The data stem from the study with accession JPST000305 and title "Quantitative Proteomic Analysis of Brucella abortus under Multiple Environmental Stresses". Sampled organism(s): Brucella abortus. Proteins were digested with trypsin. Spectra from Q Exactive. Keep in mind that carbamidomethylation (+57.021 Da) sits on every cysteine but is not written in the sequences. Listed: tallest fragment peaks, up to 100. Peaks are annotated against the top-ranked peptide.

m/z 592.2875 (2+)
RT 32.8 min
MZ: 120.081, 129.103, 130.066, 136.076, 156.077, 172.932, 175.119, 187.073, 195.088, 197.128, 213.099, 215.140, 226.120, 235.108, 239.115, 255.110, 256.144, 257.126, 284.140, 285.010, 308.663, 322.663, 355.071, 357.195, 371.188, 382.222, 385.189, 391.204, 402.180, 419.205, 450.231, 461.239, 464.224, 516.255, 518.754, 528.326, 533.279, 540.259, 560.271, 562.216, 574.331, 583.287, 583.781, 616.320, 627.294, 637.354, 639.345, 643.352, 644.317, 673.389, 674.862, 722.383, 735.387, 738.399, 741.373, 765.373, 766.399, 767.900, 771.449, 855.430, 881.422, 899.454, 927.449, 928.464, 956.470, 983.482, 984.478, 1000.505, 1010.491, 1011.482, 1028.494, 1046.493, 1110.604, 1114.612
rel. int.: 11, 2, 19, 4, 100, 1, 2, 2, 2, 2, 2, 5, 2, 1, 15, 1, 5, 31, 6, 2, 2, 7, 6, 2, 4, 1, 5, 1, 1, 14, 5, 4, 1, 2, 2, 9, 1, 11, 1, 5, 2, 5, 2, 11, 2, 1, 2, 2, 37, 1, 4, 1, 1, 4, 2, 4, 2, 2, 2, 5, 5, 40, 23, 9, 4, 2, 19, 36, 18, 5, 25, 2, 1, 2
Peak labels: 120.081 F immonium; 156.077 y1; 226.120 internal-PQ; 235.108 a2; 239.115 y2-H2O; 256.144 internal-PW-CO; 257.126 y2; 284.140 internal-PW; 322.663 b5^2; 371.188 b6^2; 382.222 internal-RPQ; 385.189 internal-PWT; 391.204 a3; 402.180 b3-NH3; 419.205 b3; 461.239 y7^2; 464.224 b7^2; 516.255 b4; 518.754 y8^2; 540.259 y4; 583.287 precursor-H2O^2; 583.781 precursor-NH3^2; 616.320 a5; 627.294 b5-NH3; 644.317 b5; 741.373 b6; 765.373 y6; 899.454 a7; 927.449 b7; 1000.505 a8; 1010.491 b8-H2O; 1011.482 b8-NH3; 1028.494 b8
Sequence: FDRPQPWTH (prob. 0.99)
Modified residues: none
Calculated monoisotopic mass: 1182.5570 Da
Explained intensity: 74%
Backbone bonds with an ion: 8 of 8
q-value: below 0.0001
Protein's organism: Brucella abortus
Measured neutral mass: 1182.560 Da
Stretches of unproven order: none